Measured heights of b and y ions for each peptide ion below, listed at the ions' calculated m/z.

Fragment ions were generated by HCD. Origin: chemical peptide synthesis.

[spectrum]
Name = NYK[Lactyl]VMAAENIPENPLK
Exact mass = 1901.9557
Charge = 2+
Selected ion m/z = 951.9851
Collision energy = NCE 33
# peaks
147.113   7 <y1>
260.197   3 <y2>
278.114   6 <b2>
357.250   23 <y3>
471.293   15 <y4>
478.230   100 <b3>
577.298   14 <b4>
652.321   12 <b11^2>
697.388   85 <y6>
708.339   4 <b5>
779.376   2 <b6>
810.472   8 <y7>
924.515   10 <y8>
1053.557   13 <y9>
1124.595   20 <y10>
1195.632   21 <y11>
1206.582   3 <b10>
1326.672   28 <y12>
1425.741   18 <y13>
1625.857   3 <y14>

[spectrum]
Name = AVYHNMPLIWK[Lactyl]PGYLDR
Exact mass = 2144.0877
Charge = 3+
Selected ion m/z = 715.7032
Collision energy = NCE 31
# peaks
171.113   2 <b2>
175.119   13 <y1>
290.146   2 <y2>
334.176   1 <b3>
360.687   17 <y6^2>
403.230   3 <y3>
407.189   1 <b7^2>
460.745   1 <y7^2>
471.235   3 <b4>
566.293   6 <y4>
585.278   9 <b5>
610.327   1 <y9^2>
623.315   14 <y5>
715.396   35 <y11^2>
720.367   100 <y6>
813.371   1 <b7>
920.484   15 <y7>
926.455   13 <b8>
1039.539   15 <b9>
1106.563   16 <y8>
1219.647   1 <y9>
1225.619   7 <b10>

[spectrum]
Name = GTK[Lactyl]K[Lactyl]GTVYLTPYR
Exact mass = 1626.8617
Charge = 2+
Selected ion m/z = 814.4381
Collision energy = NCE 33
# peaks
159.076   1 <b2>
175.119   17 <y1>
338.182   3 <y2>
359.193   11 <b3>
435.235   38 <y3>
536.283   22 <y4>
559.309   4 <b4>
597.324   2 <b10^2>
616.330   3 <b5>
635.346   2 <y10^2>
649.367   12 <y5>
735.404   1 <y11^2>
812.430   32 <y6>
911.499   17 <y7>
1012.546   13 <y8>
1069.568   100 <y9>
1269.684   50 <y10>
1469.800   2 <y11>

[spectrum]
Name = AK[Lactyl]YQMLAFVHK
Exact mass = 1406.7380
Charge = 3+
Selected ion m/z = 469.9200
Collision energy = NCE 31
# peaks
147.113   100 <y1>
265.658   8 <y4^2>
272.160   83 <b2>
282.145   7 <b4^2>
284.172   81 <y2>
301.176   10 <y5^2>
357.719   6 <y6^2>
383.240   18 <y3>
404.207   16 <b6^2>
435.224   24 <b3>
487.268   6 <y8^2>
530.309   32 <y4>
563.282   44 <b4>
568.800   8 <y9^2>
601.346   76 <y5>
668.858   3 <y10^2>
694.323   48 <b5>
714.430   26 <y6>
845.470   21 <y7>
973.529   5 <y8>